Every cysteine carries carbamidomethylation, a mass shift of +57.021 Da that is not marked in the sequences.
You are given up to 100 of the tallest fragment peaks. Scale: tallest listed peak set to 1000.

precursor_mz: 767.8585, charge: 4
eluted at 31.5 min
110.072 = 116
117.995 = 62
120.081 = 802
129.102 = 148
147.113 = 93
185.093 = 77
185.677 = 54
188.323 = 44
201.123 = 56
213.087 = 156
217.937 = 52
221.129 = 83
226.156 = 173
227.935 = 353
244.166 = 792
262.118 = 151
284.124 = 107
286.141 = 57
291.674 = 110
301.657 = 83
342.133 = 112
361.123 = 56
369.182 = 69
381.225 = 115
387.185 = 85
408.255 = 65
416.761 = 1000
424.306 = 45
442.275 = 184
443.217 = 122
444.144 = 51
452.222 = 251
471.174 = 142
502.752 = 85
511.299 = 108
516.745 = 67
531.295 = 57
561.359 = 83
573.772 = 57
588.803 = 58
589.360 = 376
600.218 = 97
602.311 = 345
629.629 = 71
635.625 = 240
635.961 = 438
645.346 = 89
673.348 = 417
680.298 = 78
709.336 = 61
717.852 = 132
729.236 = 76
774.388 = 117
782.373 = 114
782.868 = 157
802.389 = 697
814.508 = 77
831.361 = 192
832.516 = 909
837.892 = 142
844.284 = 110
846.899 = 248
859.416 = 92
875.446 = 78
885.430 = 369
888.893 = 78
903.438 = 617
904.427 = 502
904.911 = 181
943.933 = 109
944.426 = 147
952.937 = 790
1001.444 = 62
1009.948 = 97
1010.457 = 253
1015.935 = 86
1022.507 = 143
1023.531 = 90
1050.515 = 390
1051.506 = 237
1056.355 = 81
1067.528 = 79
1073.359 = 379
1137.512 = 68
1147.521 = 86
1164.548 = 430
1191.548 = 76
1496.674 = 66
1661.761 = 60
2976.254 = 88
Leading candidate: RVSVCAETFNPDEEEEDNDPRVVHPK, 99%
PTMs: only the fixed ones | Calculated monoisotopic mass: 3067.3941 Da | Taxon: Mus musculus | Precursor neutral mass: 3067.405 Da | Residues the ladder does not order: R1-V4, P11-D12, N18-D19, P20-V23
Assigned peaks: y7++ (416.761); y7+ (832.516); b2-NH3++ (120.081); y2+ (244.166); y16++ (952.937); b7+ (802.389); b8+ (903.438); y16+++ 13C (635.961); b10+ (1164.548); b6+ (673.348); b9+ (1050.515); internal PRVVH (589.360); b8-H2O+ (885.430); b5+ (602.311); b8++ (452.222); y14++ (846.899); y16+++ (635.625); b4+ (442.275); y2-H2O+ (226.156); y13++ 13C (782.868); internal PD (213.087); internal FN (262.118); y1-H2O+ (129.102); y16-NH3++ (944.426); a9+ (1022.507); internal PDEE (471.174); y14-H2O++ (837.892); y12++ (717.852); b8-H2O++ (443.217); a7+ (774.388); imm. H (110.072); y3+ (381.225); y13++ (782.373); internal PDE (342.133); y16-H2O++ (943.933); y17++ (1009.948); internal PDEEE (600.218); y1+ (147.113); a6+ (645.346); b10-NH3+ (1147.521); b5++ (301.657); a8+ (875.446); b12-NH3++ (680.298); internal PD-CO (185.093); b9-H2O++ (516.745); y7-NH3++ (408.255); y17-NH3++ (1001.444); y12-NH3++ (709.336); y10++ (588.803); b10-H2O++ (573.772); y9++ (531.295)

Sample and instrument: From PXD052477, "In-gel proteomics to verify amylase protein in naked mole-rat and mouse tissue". Organisms in this study: Mus musculus and Heterocephalus glaber. Experimental condition: extract: in-gel tryptic digest. enzyme=trypsin. MS2 spectra: HCD, acquired on Orbitrap Exploris 480.